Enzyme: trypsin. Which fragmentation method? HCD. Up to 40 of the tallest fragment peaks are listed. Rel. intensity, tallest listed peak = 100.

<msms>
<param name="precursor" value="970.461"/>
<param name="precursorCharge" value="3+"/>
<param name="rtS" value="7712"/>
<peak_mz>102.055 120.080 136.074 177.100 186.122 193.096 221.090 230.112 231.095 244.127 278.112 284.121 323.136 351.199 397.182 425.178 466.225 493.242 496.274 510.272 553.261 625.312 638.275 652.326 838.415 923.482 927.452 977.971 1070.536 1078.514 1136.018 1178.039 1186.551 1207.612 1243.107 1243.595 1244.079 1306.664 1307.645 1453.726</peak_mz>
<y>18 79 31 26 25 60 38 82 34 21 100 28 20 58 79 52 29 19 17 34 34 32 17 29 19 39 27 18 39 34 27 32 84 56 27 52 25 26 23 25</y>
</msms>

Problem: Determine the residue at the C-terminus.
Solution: That is lysine (K).

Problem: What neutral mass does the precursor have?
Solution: 2908.361 Da, where the mass equals 3 times (m/z − 1.00728).

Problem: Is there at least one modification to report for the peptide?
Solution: Yes, report deamidation on N24.

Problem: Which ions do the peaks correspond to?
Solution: immonium E (102.055) | immonium F (120.080) | immonium Y (136.074) | a(2)+ (193.096) | b(2)+ (221.090) | b(3)+ (278.112) | y(3)+ (351.199) | a(4)+ (397.182) | b(4)+ (425.178) | y(4)+ (466.225) | y(5)+ (553.261) | y(6)+ (652.326) | y(9)+ (923.482) | y(17)++ (927.452) | y(18)++ (977.971) | y(10)+ (1070.536) | y(20)++ (1078.514) | y(21)++ (1136.018) | y(22)-NH3++ (1178.039) | y(22)++ (1186.551) | y(11)+ (1207.612) | y(23)++ (1243.107) | y(12)+ (1306.664) | y(24)-H2O++ (1307.645) | y(13)+ (1453.726)

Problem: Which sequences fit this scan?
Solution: GYGFITDSNTGEDVFVHFSAIVSN[+0.9840]GFK
Confidence: 99%

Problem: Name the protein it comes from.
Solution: Cold-shock protein (GXM18_06045, A0ABX6J4Q4), residues 14 to 40.

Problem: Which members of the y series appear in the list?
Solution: y3, y4, y5, y6, y9, y10, y11, y12, y13, y17, y18, y20, y21, y22 and y23.

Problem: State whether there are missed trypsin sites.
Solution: Zero.

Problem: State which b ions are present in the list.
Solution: b2, b3 and b4.